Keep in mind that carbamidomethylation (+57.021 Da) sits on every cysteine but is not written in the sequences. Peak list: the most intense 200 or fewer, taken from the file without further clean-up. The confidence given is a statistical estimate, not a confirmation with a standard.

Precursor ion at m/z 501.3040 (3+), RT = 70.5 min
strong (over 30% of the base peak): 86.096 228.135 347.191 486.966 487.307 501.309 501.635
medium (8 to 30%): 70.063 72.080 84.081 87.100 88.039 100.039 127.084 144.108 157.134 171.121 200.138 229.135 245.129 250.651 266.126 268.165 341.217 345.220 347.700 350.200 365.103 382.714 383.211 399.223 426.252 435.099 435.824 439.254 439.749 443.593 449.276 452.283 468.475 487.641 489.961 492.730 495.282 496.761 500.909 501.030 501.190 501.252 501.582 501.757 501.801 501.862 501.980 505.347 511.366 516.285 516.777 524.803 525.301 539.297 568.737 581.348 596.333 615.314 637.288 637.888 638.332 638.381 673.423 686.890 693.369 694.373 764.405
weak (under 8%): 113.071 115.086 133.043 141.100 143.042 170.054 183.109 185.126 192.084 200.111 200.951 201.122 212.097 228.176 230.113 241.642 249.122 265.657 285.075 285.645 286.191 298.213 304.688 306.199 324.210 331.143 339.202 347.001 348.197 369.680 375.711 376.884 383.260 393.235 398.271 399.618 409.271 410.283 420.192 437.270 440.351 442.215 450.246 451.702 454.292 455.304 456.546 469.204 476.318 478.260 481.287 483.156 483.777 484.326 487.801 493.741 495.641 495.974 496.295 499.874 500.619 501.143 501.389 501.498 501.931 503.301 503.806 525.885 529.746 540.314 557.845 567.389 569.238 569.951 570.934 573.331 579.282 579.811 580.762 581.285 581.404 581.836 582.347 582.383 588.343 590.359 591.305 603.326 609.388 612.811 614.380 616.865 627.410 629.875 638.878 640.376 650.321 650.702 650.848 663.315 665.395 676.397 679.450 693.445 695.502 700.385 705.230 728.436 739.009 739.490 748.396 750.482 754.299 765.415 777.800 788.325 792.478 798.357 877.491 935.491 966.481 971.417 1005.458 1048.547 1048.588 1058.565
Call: LNLLK(+43.01)LAPGGHLGR 90%
Mods: carbamylation on K5 | Theoretical neutral mass: 1500.8889 Da | Matched intensity: 30% | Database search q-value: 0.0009 | Source protein: 60S ribosomal protein L4 (L484_003849, W9S2S7)
Assignments: 86.096 = imm(L/I) | 347.191 = y7^2+ | 228.135 = b2 | 70.063 = imm(P) | 439.254 = y9^2+ | 341.217 = b3 | 200.138 = a2 | 525.301 = y10^2+ isotope | 637.888 = y12^2+ | 524.803 = y10^2+ | 382.714 = y8^2+ | 581.348 = y11^2+ | 693.369 = y7 | 596.333 = y6 | 539.297 = y5 | 87.100 = imm(L/I) isotope | 764.405 = y8 | 516.285 = y10-17^2+ | 345.220 = y3 | 241.642 = y4^2+ | 437.270 = b4-17 | 877.491 = y9 | 765.415 = y8 isotope | 454.292 = b4 | 304.688 = b5-17^2+ | 1048.588 = y10 | 339.202 = internal LAPG

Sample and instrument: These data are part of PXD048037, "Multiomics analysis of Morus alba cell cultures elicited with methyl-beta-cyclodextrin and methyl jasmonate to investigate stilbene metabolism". The sample material stems from Morus alba. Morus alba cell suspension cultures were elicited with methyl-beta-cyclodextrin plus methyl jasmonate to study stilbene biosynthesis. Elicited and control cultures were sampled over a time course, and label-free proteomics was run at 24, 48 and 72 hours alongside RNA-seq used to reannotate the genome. Sample details: material: suspension culture cells; extract: total protein, phenol extraction, tryptic digest. Enzymatic digestion was performed using trypsin. Run on 6550 iFunnel Q-TOF LC/MS, fragmented with CID.